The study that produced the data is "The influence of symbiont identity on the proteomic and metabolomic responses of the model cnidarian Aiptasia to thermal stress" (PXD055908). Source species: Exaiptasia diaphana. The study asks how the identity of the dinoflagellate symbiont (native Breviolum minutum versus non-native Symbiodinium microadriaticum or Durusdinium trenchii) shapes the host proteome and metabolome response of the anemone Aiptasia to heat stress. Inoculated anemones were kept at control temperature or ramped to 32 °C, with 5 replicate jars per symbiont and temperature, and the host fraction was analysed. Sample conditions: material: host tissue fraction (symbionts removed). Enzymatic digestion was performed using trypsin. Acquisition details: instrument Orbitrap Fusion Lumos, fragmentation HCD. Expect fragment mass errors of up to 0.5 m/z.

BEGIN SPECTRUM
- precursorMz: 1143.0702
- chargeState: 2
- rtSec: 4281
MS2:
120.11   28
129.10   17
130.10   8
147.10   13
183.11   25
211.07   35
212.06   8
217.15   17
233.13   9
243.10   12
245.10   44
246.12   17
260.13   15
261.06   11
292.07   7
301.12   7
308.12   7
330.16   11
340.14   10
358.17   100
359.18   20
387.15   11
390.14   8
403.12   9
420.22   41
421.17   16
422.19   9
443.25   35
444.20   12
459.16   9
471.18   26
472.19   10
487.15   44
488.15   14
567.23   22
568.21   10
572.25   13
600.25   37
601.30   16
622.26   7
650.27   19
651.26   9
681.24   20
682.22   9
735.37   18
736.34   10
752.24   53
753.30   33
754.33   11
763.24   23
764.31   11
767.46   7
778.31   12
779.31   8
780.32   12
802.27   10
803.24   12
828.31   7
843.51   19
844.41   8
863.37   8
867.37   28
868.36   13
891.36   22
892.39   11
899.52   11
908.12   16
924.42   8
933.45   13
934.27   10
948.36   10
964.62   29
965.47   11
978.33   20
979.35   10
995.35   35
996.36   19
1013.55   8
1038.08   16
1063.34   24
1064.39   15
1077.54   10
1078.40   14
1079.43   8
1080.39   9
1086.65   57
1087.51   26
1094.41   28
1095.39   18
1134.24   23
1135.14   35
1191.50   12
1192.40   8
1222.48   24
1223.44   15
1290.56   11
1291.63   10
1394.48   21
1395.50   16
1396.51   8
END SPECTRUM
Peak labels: 147.10 = y1 +K, 260.13 = y2 +I, 420.22 = y3 +C[+57.0215], 567.23 = y4 +F, 681.24 = y5 +N, 752.24 = y6 +A, 867.37 = y7 +D, 995.35 = y8 +Q, 1094.41 = y9 +V, 1222.48 = y10 +K, 1394.48 = y12 +GD, 843.51 = y14²⁺ +YQ, 1038.08 = y17²⁺ +FIE, 1086.65 = y18²⁺ +P, 211.07 = b2 +LP, 358.17 = b3 +F, 471.18 = b4 +I, 600.25 = b5 +E, 763.24 = b6 +Y, 891.36 = b7 +Q, 948.36 = b8 +G, 1063.34 = b9 +D, 1191.50 = b10 +K, 1290.56 = b11 +V, 767.46 = b13²⁺ +QD, 129.10 = y1-H2O, 243.10 = y2-NH3, 403.12 = y3-NH3, 978.33 = y8-NH3, 340.14 = b3-H2O, 183.11 = a2, 330.16 = a3, 443.25 = a4, 572.25 = a5, 863.37 = a7, 1134.24 = precursor-H2O²⁺, 120.11 = imm. F, 359.18 = b3 13C, 421.17 = y3 13C, 472.19 = b4 13C, 568.21 = y4 13C, 601.30 = b5 13C, 682.22 = y5 13C, 753.30 = y6 13C, 764.31 = b6 13C, 868.36 = y7 13C, 892.39 = b7 13C, 979.35 = y8-NH3 13C, 996.36 = y8 13C, 1064.39 = b9 13C, 1095.39 = y9 13C, 1192.40 = b10 13C, 1223.44 = y10 13C, 1291.63 = b11 13C, 1395.50 = y12 13C
Ranked matches: {"LPFIEYQGDKVQDANFC[+57.0215]IK": "99%"}
Modified residues: carbamidomethylation on C17
Elemental formula: C104H157N25O31S
Calculated mass: 2284.1198 Da
Explained intensity: 66%
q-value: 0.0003
From protein: Failed axon connections protein (A0A913XQ18)
Position in protein: 110-128
Taxon: Exaiptasia diaphana
Observed mass: 2284.126 Da
Residues whose order the peaks leave open: none